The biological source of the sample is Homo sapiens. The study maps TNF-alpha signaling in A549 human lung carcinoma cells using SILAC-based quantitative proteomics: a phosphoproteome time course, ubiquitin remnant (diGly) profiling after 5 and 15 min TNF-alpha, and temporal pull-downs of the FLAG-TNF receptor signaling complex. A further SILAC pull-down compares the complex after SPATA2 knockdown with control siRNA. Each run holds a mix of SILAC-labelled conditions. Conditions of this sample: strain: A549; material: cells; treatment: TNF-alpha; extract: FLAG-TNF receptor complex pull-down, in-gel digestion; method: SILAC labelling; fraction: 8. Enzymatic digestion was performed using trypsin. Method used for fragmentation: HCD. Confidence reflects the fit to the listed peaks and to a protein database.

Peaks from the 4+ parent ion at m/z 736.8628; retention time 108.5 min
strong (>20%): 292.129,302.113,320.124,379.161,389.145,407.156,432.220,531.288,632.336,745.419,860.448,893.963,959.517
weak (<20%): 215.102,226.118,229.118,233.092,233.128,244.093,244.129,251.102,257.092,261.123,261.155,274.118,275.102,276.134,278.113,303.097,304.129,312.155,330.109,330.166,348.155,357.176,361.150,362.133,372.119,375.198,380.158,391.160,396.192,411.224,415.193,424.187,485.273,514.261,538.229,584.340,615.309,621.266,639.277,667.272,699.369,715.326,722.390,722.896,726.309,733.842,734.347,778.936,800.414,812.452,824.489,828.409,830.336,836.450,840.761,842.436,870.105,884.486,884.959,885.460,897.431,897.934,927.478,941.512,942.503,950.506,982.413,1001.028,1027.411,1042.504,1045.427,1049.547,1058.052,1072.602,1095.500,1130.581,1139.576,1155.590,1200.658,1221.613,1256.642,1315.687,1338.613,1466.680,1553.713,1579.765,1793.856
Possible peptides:
1. (ac)-NYSPYYNTIDDLKDQIVDLTVGNNK, probability 99%
Mods: acetylation on the N-terminus
Chemical formula: C130H198N32O46
Precursor mass error: +2.8 ppm
Cleavages seen: 21 of 24
Species: Homo sapiens
Identified fragments:
* 215.102 = int. VD
* 229.118 = int. ID
* 233.092 = int. YS-H2O
* 233.128 = int. PY-CO
* 244.093 = int. DQ
* 244.129 = y(2)-NH3
* 251.102 = int. YS
* 261.123 = int. PY
* 261.155 = y(2)
* 278.113 = int. YN
* 292.129 = a(2)
* 302.113 = b(2)-H2O
* 303.097 = b(2)-NH3
* 312.155 = int. TID-H2O
* 320.124 = b(2)
* 330.166 = int. TID
* 348.155 = int. YSP
* 357.176 = int. DQI
* 375.198 = y(3)
* 379.161 = a(3)
* 389.145 = b(3)-H2O
* 407.156 = b(3)
* 415.193 = y(4)-NH3
* 424.187 = int. PYY
* 432.220 = y(4)
* 485.273 = int. LKDQ
* 514.261 = y(5)-NH3
* 531.288 = y(5)
* 538.229 = int. PYYN
* 615.309 = y(6)-NH3
* 632.336 = y(6)
* 639.277 = a(5)
* 667.272 = b(5)
* 722.390 = y(13)(2+)
* 722.896 = y(13)(2+) iso1
* 745.419 = y(7)
* 778.936 = y(14)(2+)
* 830.336 = b(6)
* 836.450 = y(15)(2+)
* 842.436 = y(8)-H2O
* 860.448 = y(8)
* 884.959 = y(16)-H2O(2+)
* 885.460 = y(16)-H2O(2+) iso1
* 893.963 = y(16)(2+)
* 941.512 = y(9)-H2O
* 950.506 = y(17)(2+)
* 959.517 = y(9)
* 1001.028 = y(18)(2+)
* 1027.411 = b(8)-H2O
* 1045.427 = b(8)
* 1049.547 = y(19)-NH3(2+)
* 1058.052 = y(19)(2+)
* 1072.602 = y(10)
* 1130.581 = y(20)-H2O(2+)
* 1139.576 = y(20)(2+)
* 1200.658 = y(11)
* 1315.687 = y(12)